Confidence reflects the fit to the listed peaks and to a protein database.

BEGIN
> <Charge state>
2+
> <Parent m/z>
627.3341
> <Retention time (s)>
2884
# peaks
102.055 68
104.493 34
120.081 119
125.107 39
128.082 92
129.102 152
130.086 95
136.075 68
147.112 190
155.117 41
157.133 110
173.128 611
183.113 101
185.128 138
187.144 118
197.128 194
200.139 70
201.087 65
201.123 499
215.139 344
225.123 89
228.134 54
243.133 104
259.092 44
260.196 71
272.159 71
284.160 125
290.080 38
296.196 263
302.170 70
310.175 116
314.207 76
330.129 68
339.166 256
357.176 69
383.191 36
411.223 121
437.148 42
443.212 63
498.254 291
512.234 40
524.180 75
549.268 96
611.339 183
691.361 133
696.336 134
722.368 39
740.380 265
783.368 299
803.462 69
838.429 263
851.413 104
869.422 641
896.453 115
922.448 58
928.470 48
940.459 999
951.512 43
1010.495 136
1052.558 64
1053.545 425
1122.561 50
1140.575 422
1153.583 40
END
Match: LSLAEELSTYK
Confidence: very high
Modifications: none
Formula: C56H92N12O20
Theoretical neutral mass: 1252.6551 Da
Intensity explained: 72%
Bond coverage: 10 of 10
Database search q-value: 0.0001
Protein match: Syncoilin (SYNC, Q9H7C4)
Protein positions: 443-453
Organism: Homo sapiens
Fragment assignments: {"102.055": "imm. E", "129.102": "y1-H2O", "130.086": "y1-NH3", "136.075": "imm. Y", "147.112": "y1", "157.133": "int. LA-CO", "173.128": "a2", "183.113": "b2-H2O", "185.128": "int. LA", "201.087": "int. AE", "201.123": "b2", "215.139": "int. EL-CO", "225.123": "int. EL-H2O", "243.133": "int. EL", "259.092": "int. EE", "272.159": "int. SLA", "284.160": "int. LST-H2O", "296.196": "b3-H2O", "302.170": "int. LST", "310.175": "y2", "314.207": "b3", "330.129": "int. AEE", "411.223": "y3", "443.212": "int. LAEE", "498.254": "y4", "611.339": "y5", "722.368": "y6-H2O", "740.380": "y6", "851.413": "y7-H2O", "869.422": "y7", "922.448": "y8-H2O", "940.459": "y8", "1053.545": "y9", "1122.561": "y10-H2O", "1140.575": "y10"}

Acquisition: The sample was taken from Homo sapiens. Conditions of this sample: material: right atrium biopsy; clinical group: mitral valve regurgitation; fraction: 2. Protein cleavage by trypsin. The instrument was Q Exactive, and the fragmentation method was HCD.